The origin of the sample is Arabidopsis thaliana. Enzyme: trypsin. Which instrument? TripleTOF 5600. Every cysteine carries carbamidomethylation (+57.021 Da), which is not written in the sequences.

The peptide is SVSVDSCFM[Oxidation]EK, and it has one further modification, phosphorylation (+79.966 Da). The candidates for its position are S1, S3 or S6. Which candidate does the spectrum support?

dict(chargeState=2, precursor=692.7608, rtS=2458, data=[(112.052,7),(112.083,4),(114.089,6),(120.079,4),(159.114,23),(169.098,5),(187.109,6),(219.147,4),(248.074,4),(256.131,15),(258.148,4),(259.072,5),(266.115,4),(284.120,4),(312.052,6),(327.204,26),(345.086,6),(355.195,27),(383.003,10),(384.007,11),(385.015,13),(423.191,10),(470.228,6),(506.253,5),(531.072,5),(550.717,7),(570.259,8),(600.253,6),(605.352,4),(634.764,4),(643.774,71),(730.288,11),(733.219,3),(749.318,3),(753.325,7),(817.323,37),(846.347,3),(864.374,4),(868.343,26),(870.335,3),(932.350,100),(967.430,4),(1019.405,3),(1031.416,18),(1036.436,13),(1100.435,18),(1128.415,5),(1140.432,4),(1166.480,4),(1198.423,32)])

With the modification on S3 there is a fit to b2 at 187.109 and y9 at 1198.423; with it on S1 there is not. Localization to S3 is in line with y6 at 817.323, y7 at 932.350 and y8 at 1031.416; localization to S6 is not. The position is S3, as in SVS[Phospho]VDSCFM[Oxidation]EK.

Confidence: 0.99
Labelled peaks:
y3 +M[Oxidation]EK 423.191
y4 +F 570.259
y5 +C 730.288
y6 +S 817.323
y7 +D 932.350
y8 +V 1031.416
y9 +S[Phospho] 1198.423
b2 +SV 187.109
y2-18 258.148
y6-64 753.325
y9-98 1100.435
y9-98(2+) 550.717
y10-98(2+) 600.253
b2-18 169.098
b3-98 256.131
b4-98 355.195
b5-98 470.228
b10-98 1140.432
a2 159.114
p-98(2+) 643.774
immonium F 120.079